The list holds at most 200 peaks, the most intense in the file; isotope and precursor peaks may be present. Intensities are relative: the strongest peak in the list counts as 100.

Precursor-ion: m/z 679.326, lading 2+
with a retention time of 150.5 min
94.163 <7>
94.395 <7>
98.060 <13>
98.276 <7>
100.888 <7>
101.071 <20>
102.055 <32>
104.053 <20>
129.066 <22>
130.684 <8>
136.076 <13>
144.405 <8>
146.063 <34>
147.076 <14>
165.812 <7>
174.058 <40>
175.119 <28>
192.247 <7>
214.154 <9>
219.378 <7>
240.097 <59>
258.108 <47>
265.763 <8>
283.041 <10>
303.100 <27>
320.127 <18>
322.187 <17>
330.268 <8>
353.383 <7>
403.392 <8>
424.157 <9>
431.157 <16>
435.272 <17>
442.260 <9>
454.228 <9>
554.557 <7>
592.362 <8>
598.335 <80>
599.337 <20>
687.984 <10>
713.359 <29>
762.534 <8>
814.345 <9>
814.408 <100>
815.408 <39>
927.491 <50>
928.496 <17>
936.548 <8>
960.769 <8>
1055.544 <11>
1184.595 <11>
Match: (ac)-MEQITDYLFR - very strong, 99%
Mods: acetylation on the N-terminus
Matched intensity: 73%
Protein's organism: Sparus aurata
Residues whose order the peaks leave open: none
Peak identities:
101.07: Imm-Q
102.06: Imm-E
104.05: Imm-M
136.08: Imm-Y
146.06: a1
174.06: b1
175.12: y1
240.10: int. EQ-H2O
258.11: int. EQ
303.10: b2
322.19: y2
431.16: b3
435.27: y3
598.34: y4
599.34: y4+i
713.36: y5
814.41: y6
815.41: y6+i
927.49: y7
928.50: y7+i
1055.54: y8
1184.60: y9

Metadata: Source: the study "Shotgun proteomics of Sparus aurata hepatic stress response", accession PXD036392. Sample source (organism): Sparus aurata. Experimental condition: material: liver; trial: overcrowding; time: 54 days. Digestion: trypsin. Mass spectrometer: Q Exactive.